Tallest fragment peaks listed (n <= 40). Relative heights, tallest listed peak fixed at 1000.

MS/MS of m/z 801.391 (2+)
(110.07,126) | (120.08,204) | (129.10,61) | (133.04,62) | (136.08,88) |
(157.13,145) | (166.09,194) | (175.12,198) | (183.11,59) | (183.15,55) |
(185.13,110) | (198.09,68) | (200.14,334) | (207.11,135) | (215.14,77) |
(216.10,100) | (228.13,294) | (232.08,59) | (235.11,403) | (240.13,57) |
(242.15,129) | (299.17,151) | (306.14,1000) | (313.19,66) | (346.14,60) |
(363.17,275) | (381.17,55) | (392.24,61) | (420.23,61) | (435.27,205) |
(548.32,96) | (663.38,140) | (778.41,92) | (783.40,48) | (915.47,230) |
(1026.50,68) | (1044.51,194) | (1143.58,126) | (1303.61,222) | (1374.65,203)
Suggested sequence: NLAC(+57.02)VEHDLDFLR, confident, 99%
PTMs: carbamidomethylation on C4 | Monoisotopic mass: 1600.7668 Da | Share of listed intensity explained: 50% | Cleavages seen: 9 of 12 | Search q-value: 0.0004 | Observed mass: 1600.767 Da
Fragment annotation: 110.07 imm(H) | 120.08 imm(F) | 133.04 imm(C(cam)) | 157.13 internal-LA-CO | 175.12 y1 | 185.13 internal-LA | 200.14 a2 | 228.13 b2 | 232.08 internal-AC(+57.02) | 299.17 b3 | 435.27 y3 | 663.38 y5 | 778.41 y6 | 915.47 y7 | 1026.50 y8-H2O | 1044.51 y8 | 1143.58 y9 | 1303.61 y10 | 1374.65 y11

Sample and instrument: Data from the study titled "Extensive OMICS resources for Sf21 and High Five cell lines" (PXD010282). Species listed for the study: Spodoptera frugiperda and Trichoplusia ni. Experimental condition: strain: Sf21; material: cells; extract: tryptic peptides, high pH reversed-phase prefractionated; method: MaxQuant Andromeda peak list, HCD FTMS. Peptides were generated by digestion with trypsin. Peaks come from MaxQuant's processed lists, in which most multiply charged fragments are given as 1+.